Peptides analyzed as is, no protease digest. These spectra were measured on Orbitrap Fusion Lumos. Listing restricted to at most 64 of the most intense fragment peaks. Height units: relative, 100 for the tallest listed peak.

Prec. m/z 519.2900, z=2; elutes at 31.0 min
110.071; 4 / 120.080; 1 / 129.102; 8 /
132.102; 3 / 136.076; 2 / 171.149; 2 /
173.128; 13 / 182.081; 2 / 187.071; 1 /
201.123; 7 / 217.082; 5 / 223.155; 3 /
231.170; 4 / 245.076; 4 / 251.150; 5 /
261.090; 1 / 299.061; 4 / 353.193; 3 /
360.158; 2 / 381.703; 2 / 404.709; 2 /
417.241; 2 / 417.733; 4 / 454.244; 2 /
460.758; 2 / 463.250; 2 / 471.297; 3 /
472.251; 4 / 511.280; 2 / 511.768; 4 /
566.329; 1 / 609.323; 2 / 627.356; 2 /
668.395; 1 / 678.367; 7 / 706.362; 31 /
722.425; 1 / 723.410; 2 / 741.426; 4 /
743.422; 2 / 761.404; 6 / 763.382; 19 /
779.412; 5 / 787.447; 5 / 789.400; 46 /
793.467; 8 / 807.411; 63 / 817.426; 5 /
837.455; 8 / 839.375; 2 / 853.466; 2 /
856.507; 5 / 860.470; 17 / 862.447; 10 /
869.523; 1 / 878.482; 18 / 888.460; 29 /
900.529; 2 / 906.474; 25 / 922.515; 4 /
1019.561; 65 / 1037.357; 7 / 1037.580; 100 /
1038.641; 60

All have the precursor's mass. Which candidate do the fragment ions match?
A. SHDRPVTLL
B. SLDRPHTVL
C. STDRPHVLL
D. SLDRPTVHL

Option B. b and y ions matched in the spectrum: 2 for A, 10 for B, 2 for C and 7 for D.

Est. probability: 0.99
Explained peaks:
110.071 → immonium H
132.102 → y1
173.128 → a2
201.123 → b2
231.170 → y2
454.244 → b4-H2O
472.251 → b4
566.329 → y5
678.367 → a6
706.362 → b6
722.425 → y6
779.412 → a7
789.400 → b7-H2O
807.411 → b7
837.455 → y7
878.482 → a8
888.460 → b8-H2O
906.474 → b8